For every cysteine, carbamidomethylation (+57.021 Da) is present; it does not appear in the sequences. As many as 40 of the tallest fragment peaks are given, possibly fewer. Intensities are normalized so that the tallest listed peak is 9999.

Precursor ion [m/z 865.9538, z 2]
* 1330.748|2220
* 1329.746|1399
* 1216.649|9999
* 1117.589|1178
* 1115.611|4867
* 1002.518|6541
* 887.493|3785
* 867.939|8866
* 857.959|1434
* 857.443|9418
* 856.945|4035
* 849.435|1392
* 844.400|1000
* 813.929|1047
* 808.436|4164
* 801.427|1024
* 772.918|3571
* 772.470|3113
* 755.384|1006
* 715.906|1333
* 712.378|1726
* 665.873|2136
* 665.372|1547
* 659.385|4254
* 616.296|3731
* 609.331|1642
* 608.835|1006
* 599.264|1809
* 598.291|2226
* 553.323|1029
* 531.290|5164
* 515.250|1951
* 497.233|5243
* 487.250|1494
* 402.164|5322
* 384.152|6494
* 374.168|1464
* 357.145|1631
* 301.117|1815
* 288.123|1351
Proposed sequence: DANTLTLDDIKEQVR
Reliability: high, 99%
Modified residues: none
Matched intensity: 81%
Bond coverage: 11 of 14
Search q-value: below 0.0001
Measured neutral mass: 1729.893 Da
Residues whose order the peaks leave open: E12-R15
Marked peaks: [(1216.649, "y10"), (857.443, "prec-NH3^2+"), (1002.518, "y8"), (384.152, "b4-H2O"), (402.164, "b4"), (497.233, "b5-H2O"), (531.290, "y4"), (1115.611, "y9"), (659.385, "y5"), (808.436, "y14^2+"), (856.945, "prec-H2O^2+"), (887.493, "y7"), (616.296, "b6"), (772.918, "y13^2+"), (772.470, "y6"), (598.291, "b6-H2O"), (1330.748, "y11 iso1"), (665.873, "y11^2+ iso1"), (515.250, "b5"), (301.117, "b3"), (599.264, "b6-NH3"), (665.372, "y11^2+"), (487.250, "a5"), (374.168, "a4"), (1329.746, "y11"), (715.906, "y12^2+"), (608.835, "y10^2+"), (844.400, "b8")]

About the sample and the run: The sample is from Adineta vaga. Conditions of this sample: material: whole animal soluble protein extract. Digested with trypsin. Acquisition was done on timsTOF Pro.